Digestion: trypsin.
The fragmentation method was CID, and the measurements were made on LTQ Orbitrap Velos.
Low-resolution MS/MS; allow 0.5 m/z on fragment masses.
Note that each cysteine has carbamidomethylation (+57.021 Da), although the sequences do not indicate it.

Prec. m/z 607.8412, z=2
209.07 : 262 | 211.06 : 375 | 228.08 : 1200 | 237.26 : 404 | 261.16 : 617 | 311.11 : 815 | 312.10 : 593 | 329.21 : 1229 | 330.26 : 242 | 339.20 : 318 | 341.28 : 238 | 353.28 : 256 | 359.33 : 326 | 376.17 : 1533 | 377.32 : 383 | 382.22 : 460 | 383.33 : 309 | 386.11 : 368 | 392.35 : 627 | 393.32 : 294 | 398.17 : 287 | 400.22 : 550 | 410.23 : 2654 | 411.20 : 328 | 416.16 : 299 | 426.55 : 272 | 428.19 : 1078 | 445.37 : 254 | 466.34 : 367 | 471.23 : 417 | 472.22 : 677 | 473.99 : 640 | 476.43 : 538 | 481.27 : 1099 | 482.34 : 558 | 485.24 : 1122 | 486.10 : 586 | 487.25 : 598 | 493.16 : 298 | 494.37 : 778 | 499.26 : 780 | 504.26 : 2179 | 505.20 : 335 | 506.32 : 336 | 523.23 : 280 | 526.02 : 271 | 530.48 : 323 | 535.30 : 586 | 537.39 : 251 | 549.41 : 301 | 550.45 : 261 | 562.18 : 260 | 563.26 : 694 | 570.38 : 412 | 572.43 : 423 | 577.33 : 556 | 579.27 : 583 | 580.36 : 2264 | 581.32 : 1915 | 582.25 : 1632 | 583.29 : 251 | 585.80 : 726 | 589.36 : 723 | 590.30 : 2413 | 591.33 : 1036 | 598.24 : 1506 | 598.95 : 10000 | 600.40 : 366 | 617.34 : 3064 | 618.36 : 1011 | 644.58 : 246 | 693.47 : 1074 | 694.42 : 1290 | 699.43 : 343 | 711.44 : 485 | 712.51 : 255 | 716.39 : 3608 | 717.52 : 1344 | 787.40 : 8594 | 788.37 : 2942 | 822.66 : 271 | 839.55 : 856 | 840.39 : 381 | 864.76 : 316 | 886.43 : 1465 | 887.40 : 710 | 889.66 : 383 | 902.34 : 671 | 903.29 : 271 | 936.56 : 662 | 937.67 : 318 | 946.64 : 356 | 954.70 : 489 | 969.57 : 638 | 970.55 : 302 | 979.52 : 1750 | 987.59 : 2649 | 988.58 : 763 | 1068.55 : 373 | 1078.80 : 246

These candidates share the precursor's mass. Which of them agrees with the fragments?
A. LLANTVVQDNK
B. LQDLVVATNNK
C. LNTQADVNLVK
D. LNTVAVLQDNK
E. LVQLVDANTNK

D, peptide LNTVAVLQDNK. Matched b and y ions: 9 for A, 6 for B, 9 for C, 18 for D and 5 for E.

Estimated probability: 99%
Assigned peaks: 261.16 is y2 | 376.17 is y3 | 504.26 is y4 | 617.34 is y5 | 716.39 is y6 | 787.40 is y7 | 886.43 is y8 | 987.59 is y9 | 228.08 is b2 | 329.21 is b3 | 428.19 is b4 | 499.26 is b5 | 598.24 is b6 | 711.44 is b7 | 839.55 is b8 | 1068.55 is b10 | 487.25 is y4-NH3 | 969.57 is y9-H2O | 485.24 is y9-H2O 2+ | 211.06 is b2-NH3 | 311.11 is b3-H2O | 410.23 is b4-H2O | 481.27 is b5-H2O | 580.36 is b6-H2O | 693.47 is b7-H2O | 694.42 is b7-NH3 | 936.56 is b9-H2O | 400.22 is a4 | 598.95 is parent-H2O 2+ | 377.32 is y3 isotope | 505.20 is y4 isotope | 618.36 is y5 isotope | 712.51 is b7 isotope | 717.52 is y6 isotope | 788.37 is y7 isotope | 840.39 is b8 isotope | 887.40 is y8 isotope | 937.67 is b9-H2O isotope | 988.58 is y9 isotope